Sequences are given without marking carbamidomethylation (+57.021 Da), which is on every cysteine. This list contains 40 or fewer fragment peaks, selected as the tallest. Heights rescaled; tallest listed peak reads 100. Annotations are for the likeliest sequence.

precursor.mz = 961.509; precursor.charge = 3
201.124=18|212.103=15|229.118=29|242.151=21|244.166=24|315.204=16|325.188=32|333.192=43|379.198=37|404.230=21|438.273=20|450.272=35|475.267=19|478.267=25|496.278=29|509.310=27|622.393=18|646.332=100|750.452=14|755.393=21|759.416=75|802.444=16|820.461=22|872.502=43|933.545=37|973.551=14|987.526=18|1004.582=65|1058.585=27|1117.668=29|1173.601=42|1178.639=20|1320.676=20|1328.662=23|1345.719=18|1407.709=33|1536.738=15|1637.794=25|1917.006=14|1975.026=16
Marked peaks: {"333.192": "y2+ +WK", "404.230": "y3+ +A", "475.267": "y4+ +A", "646.332": "y6+ +GN", "759.416": "y7+ +L", "872.502": "y8+ +L", "1058.585": "y9+ +W", "1173.601": "y10+ +D", "1320.676": "y11+ +F", "1407.709": "y12+ +S", "1536.738": "y13+ +E", "1637.794": "y14+ +T", "496.278": "b5+", "820.461": "b8+ +PNL", "933.545": "b9+ +L", "1004.582": "b10+ +A", "1117.668": "b11+ +L", "379.198": "b4-H2O+", "478.267": "b5-H2O+", "802.444": "b8-H2O+", "212.103": "int PN", "242.151": "int LQ", "325.188": "int PNL", "438.273": "int PNLL", "509.310": "int PNLLA", "622.393": "int PNLLAL"}
Interpretation: EPLGVPNLLALQTESFDWLLGNAAWK (confident)
Bonds covered: 17 of 25
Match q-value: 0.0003
Protein: DNA-directed RNA polymerase subunit beta (rpoB, A0ABY3Z409)
Order taken from the database: E1-V5, P6-L8, G21-N22, W25-K26

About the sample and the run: This sample is of Streptomyces rimosus subsp. rimosus origin. Glass-bead lysis in ammonium bicarbonate, trifluoroethanol, DTT/iodoacetamide, trypsin digestion, SepPak cleanup; nanoLC C18 67 min gradient on Q Exactive Plus, data-dependent top 10 HCD; MaxQuant label-free quantification. Sample conditions: material: cells. The proteins were cleaved with trypsin. Note that fragments of known charge are reported as if singly charged.